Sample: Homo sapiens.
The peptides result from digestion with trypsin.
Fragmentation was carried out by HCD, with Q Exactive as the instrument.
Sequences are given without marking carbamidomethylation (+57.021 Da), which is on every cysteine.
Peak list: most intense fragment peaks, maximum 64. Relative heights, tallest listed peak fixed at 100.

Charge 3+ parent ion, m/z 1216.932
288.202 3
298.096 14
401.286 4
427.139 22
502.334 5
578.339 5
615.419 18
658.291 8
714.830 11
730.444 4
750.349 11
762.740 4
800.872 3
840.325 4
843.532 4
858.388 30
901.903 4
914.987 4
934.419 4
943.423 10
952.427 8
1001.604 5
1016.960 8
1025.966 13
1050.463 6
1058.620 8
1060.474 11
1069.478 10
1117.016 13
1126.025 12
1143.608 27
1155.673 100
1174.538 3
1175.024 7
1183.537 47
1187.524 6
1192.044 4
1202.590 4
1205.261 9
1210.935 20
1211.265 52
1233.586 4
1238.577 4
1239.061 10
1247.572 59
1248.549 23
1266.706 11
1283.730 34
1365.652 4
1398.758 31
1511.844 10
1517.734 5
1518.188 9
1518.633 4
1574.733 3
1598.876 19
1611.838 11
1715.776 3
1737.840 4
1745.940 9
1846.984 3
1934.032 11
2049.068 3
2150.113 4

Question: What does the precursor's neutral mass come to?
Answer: Neutral mass = 3 × (m/z − 1.00728) = 3647.774 Da.

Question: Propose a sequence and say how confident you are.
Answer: CHEPCRPLHQLATDSTFSLDQPGGTLDLTLIR
Confidence: confident
Alternative assignments: none close

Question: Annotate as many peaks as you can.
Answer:
* 1155.673 = y(11)
* 1247.572 = b(21)++
* 1211.265 = parent-NH3+++
* 1183.537 = b(20)++
* 1283.730 = y(12)
* 1398.758 = y(13)
* 858.388 = b(14)++
* 427.139 = b(3)
* 1210.935 = parent-H2O+++
* 1598.876 = y(15)
* 615.419 = y(5)
* 298.096 = b(2)
* 1025.966 = b(17)++
* 1117.016 = b(19)-H2O++
* 1126.025 = b(19)++
* 714.830 = b(11)++
* 1266.706 = y(12)-NH3
* 750.349 = b(12)++
* 1934.032 = y(18)
* 1611.838 = y(29)++
* 1060.474 = b(18)-H2O++
* 1511.844 = y(14)
* 943.423 = b(16)-H2O++
* 1069.478 = b(18)++
* 1239.061 = b(21)-NH3++
* 1745.940 = y(16)
* 658.291 = b(10)++
* 1058.620 = y(10)
* 952.427 = b(16)++
* 1016.960 = b(17)-H2O++
* 1175.024 = b(20)-NH3++
* 1187.524 = b(9)
* 1050.463 = b(8)
* 578.339 = y(11)++
* 1001.604 = y(9)
* 502.334 = y(4)
* 840.325 = b(6)
* 730.444 = y(6)
* 901.903 = b(15)++
* 843.532 = y(7)
* 401.286 = y(3)
* 914.987 = y(17)-H2O++
* 2150.113 = y(20)
* 1737.840 = b(31)++
* 1846.984 = y(17)
* 800.872 = b(13)++
* 288.202 = y(2)
* 1715.776 = b(14)
* 1174.538 = b(20)-H2O++
* 2049.068 = y(19)

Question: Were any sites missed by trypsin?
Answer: No.

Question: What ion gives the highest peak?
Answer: Assignment for m/z 1155.673: y(11), i.e. the last 11 residues (PGGTLDLTLIR), charge 1+.

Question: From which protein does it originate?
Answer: Transcription intermediary factor 1-beta (TRIM28, Q13263), residues 713 to 744.